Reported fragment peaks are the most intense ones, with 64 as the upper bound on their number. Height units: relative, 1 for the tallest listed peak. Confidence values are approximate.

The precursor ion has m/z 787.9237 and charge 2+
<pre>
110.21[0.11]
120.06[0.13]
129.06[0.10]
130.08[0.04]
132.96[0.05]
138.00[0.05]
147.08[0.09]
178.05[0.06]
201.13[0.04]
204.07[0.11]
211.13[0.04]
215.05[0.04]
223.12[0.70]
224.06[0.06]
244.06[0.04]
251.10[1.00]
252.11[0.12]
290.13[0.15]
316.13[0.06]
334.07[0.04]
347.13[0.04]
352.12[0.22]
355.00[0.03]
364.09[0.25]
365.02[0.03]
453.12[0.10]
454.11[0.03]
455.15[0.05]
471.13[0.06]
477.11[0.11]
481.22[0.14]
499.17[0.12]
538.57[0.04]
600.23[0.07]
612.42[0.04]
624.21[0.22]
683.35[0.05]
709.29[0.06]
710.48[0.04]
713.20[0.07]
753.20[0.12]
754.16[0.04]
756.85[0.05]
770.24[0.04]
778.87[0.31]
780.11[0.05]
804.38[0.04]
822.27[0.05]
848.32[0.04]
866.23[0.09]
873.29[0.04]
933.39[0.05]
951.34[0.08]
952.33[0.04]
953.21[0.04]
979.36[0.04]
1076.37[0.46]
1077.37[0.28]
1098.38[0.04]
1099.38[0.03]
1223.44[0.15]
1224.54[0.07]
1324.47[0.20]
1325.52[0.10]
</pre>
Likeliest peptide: HLTFPLLEFLC(+57.02)GK [99%]
Mods: carbamidomethylation on C11
Mass error: +0.1 ppm
Explained intensity: 79%
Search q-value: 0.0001
Source protein: Eukaryotic translation initiation factor 3 subunit E (eIF3e, O77410)
Protein positions: 17-29
Organism: Drosophila melanogaster
Residues whose order the peaks leave open: H1-L2
Marked peaks:
* 120.06 = imm. F
* 129.06 = y1-H2O
* 147.08 = y1
* 204.07 = y2
* 223.12 = a2
* 251.10 = b2
* 334.07 = b3-H2O
* 347.13 = y3-NH3
* 352.12 = b3
* 364.09 = y3
* 365.02 = y3+i
* 471.13 = a4
* 477.11 = y4
* 481.22 = b4-H2O
* 499.17 = b4
* 612.42 = y10^2
* 624.21 = y5
* 709.29 = b6
* 753.20 = y6
* 754.16 = y6+i
* 778.87 = prec-H2O^2
* 804.38 = b7-H2O
* 822.27 = b7
* 848.32 = y7-H2O
* 866.23 = y7
* 933.39 = b8-H2O
* 951.34 = b8
* 952.33 = b8+i
* 979.36 = y8
* 1076.37 = y9
* 1077.37 = y9+i
* 1098.38 = b9
* 1099.38 = b9+i
* 1223.44 = y10
* 1224.54 = y10+i
* 1324.47 = y11
* 1325.52 = y11+i

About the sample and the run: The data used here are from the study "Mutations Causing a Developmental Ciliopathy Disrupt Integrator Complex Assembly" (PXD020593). Species in the dataset: Drosophila melanogaster and Homo sapiens. The sample: strain: S2. Protein digestion was performed with trypsin. Spectrometer: Orbitrap Fusion. Expect fragment mass errors of up to 0.5 m/z.